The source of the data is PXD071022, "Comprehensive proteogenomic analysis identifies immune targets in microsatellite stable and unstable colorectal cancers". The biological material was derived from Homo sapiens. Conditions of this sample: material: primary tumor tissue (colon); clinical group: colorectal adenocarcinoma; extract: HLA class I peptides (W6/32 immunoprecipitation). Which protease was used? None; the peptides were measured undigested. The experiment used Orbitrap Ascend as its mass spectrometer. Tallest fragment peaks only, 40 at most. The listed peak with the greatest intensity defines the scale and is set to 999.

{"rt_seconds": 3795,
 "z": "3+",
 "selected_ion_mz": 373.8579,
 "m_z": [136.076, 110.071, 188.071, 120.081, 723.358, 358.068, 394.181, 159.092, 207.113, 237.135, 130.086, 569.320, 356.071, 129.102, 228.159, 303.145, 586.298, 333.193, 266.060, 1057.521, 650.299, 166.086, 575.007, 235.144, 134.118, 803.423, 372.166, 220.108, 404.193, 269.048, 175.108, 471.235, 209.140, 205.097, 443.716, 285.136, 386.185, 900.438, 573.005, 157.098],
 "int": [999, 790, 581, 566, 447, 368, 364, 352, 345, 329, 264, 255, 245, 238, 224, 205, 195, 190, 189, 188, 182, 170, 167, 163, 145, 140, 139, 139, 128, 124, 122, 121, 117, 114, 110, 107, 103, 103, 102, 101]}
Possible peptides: {"TTNSFHVKW": 0.99}
Modified residues: none; Calculated monoisotopic mass: 1118.5509 Da; Bond coverage: 4 of 8; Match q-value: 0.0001; From protein: Host cell factor 2 (HCFC2, Q9Y5Z7); Species: Homo sapiens; Order not fixed by the main ion series: T1-N3, S4-F5, H6-V7
Peak annotations: 110.07 -> imm(H) | 120.08 -> imm(F) | 159.09 -> imm(W) | 569.32 -> y4 | 333.19 -> y2 | 803.42 -> y6 | 372.17 -> internal-SFH | 175.11 -> a2 | 471.24 -> internal-SFHV | 205.10 -> y1 | 900.44 -> y7-NH3